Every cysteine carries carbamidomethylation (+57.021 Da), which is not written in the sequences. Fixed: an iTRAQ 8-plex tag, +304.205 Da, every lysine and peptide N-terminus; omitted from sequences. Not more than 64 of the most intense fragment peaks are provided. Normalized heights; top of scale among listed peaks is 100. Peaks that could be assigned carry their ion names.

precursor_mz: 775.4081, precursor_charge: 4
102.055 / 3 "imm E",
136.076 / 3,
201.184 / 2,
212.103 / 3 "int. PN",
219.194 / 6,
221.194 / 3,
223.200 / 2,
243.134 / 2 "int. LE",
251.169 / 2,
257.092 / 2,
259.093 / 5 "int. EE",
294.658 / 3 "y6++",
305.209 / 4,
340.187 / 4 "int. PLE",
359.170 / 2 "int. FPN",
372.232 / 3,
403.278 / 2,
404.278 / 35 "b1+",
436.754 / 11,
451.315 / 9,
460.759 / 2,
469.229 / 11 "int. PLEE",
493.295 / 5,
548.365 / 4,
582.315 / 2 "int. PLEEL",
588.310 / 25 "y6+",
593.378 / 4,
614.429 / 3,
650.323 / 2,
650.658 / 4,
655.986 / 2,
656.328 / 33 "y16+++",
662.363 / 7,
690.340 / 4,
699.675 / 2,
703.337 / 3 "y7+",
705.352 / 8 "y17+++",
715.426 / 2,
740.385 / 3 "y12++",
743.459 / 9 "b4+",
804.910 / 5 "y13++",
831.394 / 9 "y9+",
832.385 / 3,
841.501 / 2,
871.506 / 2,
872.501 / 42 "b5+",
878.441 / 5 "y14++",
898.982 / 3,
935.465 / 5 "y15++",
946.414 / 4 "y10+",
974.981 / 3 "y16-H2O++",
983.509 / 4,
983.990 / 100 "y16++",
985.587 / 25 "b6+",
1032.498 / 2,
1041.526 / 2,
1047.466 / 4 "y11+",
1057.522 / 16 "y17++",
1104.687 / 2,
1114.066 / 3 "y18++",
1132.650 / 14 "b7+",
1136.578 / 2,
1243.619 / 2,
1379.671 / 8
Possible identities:
1. VPLEELFPNFEKTDGADPAASSR 99%
Modifications: only the fixed ones; Theoretical neutral mass: 3097.6182 Da; Bond coverage: 14 of 22; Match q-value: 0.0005; Protein match: Uncharacterized protein (PHATRDRAFT_48420, B7G727); Species: Phaeodactylum tricornutum; Residues whose order the peaks leave open: P2-E4, G15-A16, P18-R23

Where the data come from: Species sampled: Phaeodactylum tricornutum. The sample: material: cells. The peptides result from digestion with trypsin. Measurements were performed with LTQ Orbitrap Velos as the instrument.